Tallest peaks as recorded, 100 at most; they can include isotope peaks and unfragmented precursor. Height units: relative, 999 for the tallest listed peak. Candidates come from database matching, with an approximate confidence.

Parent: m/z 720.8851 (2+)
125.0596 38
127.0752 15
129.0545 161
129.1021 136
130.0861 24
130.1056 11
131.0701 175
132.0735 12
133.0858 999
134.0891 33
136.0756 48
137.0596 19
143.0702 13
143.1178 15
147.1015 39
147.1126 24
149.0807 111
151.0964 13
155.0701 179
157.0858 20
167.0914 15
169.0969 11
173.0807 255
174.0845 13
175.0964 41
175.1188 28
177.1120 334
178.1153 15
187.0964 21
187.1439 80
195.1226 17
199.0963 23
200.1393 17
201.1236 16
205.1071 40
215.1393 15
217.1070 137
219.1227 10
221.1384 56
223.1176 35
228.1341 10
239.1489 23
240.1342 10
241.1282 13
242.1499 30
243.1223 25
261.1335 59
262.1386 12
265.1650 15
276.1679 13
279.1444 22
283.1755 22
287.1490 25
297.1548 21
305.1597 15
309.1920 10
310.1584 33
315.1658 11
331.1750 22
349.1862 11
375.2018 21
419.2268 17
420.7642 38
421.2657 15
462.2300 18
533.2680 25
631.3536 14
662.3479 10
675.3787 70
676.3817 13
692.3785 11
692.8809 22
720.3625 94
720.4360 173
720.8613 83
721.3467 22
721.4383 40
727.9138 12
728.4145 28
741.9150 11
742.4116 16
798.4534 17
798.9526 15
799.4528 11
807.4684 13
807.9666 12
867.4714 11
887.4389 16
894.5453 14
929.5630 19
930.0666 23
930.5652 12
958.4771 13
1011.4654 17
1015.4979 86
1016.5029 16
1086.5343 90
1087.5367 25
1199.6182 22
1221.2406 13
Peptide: AGIIAGAK[Biotin]AGETR
Assignment confidence: 0.40
Measured neutral mass: 1439.756 Da
What each peak is: y1 at 175.1188, b3 at 242.1499, y2 at 276.1679, y4 at 462.2300, y5 at 533.2680, y6 at 887.4389, y7 at 958.4771, y8 at 1015.4979, y8 13C at 1016.5029, y9 at 1086.5343, y9 13C at 1087.5367, y10 at 1199.6182

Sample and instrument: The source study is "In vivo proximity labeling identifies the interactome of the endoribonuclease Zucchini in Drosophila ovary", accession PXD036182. Sample from Drosophila melanogaster. Sample conditions: material: ovary; genotype: transgenic Zucchini-TurboID; treatment: bait: Zucchini-TurboID; extract: streptavidin-enriched biotinylated peptides. Proteins were proteolysed with trypsin. Spectra were acquired by HCD fragmentation; the instrument was Orbitrap Eclipse.